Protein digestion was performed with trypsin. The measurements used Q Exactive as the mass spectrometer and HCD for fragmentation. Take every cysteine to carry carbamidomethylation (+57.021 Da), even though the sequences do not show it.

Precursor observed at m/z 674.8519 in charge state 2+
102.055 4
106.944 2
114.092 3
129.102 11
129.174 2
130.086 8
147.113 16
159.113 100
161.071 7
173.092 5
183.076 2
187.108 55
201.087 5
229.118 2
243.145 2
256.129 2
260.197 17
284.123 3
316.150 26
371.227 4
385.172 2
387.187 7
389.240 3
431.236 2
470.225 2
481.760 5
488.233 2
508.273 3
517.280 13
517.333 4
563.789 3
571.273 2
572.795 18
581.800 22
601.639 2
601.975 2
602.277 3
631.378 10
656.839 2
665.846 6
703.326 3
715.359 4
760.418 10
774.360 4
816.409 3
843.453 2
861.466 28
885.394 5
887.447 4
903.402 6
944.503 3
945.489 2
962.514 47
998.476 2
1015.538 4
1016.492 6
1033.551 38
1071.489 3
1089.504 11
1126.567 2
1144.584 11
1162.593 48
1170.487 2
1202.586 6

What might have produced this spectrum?
SVQ[Deamidated]ATTENKELK
Conf.: firm, 99%

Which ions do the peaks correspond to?
147.113 -> y1, 260.197 -> y2, 389.240 -> y3, 517.333 -> y4, 631.378 -> y5, 760.418 -> y6, 861.466 -> y7, 431.236 -> y7 2+, 962.514 -> y8, 481.760 -> y8 2+, 1033.551 -> y9, 517.280 -> y9 2+, 1162.593 -> y10, 581.800 -> y10 2+, 187.108 -> b2, 316.150 -> b3, 387.187 -> b4, 488.233 -> b5, 1089.504 -> b10, 1202.586 -> b11, 129.102 -> y1-H2O, 130.086 -> y1-NH3, 371.227 -> y3-H2O, 843.453 -> y7-H2O, 944.503 -> y8-H2O, 945.489 -> y8-NH3, 1015.538 -> y9-H2O, 508.273 -> y9-H2O 2+, 1144.584 -> y10-H2O, 572.795 -> y10-H2O 2+, 470.225 -> b5-H2O, 571.273 -> b6-H2O, 1071.489 -> b10-H2O, 159.113 -> a2, 665.846 -> precursor-H2O 2+, 173.092 -> AT internal, 201.087 -> Q[Deamidated]A internal, 229.118 -> VQ[Deamidated] internal, 243.145 -> NK internal, 102.055 -> imm. E

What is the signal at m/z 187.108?
For m/z 187.108, the assignment is b2: the first 2 residues (SV), charge 1+.

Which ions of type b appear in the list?
b2, b3, b4, b5, b10 and b11.

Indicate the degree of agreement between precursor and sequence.
The m/z calculates to 674.8514, so the error is +0.8 ppm.

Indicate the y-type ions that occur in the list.
y1, y2, y3, y4, y5, y6, y7, y8, y9 and y10.